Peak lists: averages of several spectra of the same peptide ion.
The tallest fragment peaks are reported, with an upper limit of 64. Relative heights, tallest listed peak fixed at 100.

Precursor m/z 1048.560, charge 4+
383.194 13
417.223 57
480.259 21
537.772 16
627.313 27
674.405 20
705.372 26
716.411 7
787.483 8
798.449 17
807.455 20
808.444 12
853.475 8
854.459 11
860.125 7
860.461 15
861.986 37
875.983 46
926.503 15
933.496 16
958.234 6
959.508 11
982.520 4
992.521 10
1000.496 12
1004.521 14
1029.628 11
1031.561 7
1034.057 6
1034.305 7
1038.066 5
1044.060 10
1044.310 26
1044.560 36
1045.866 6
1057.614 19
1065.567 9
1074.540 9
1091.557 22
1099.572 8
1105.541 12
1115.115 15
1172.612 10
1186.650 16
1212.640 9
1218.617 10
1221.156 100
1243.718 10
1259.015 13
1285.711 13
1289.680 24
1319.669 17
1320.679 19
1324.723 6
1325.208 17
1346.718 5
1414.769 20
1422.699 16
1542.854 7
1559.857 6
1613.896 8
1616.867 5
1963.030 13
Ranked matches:
1) RPYSVILLDEVEKAHPDVFNILLQVLDDGRLTDGQGR [90%]
Modified residues: none
Formula: C186H300N52O58
Theoretical neutral mass: 4190.2124 Da
Explained intensity: 63%
Bonds covered: 15 of 36
From protein: Chaperone protein ClpB (clpB, P63284)
Position in protein: 669-705
Peak labels: y22^2+ = 1221.156, b3 = 417.223, b15^2+ = 875.983, precursor-17^4+ iso1 = 1044.560, precursor-17^4+ = 1044.310, y23^2+ = 1289.680, y9^2+ = 480.259, b12 = 1414.769, b14^2+ = 807.455, b9 = 1057.614, y24^2+ = 1325.208, b14-18^2+ = 798.449, y10^2+ = 537.772, b10 = 1186.650, y25^3+ = 926.503, y23^3+ iso1 = 860.461, y20^2+ = 1115.115, b11 = 1285.711, b33^3+ = 1259.015, b17 = 1963.030, a9 = 1029.628, y9 = 959.508, precursor-18^4+ = 1044.060, y21^2+ = 1172.612, y22-17^2+ = 1212.640, y10 = 1074.540, y19^2+ = 1065.567, b14 = 1613.896, b18^2+ = 1031.561, b6 = 716.411, y23^3+ = 860.125, b13 = 1542.854, b28^2+ = 1616.867

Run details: This one is from Escherichia coli. Fragmentation: HCD.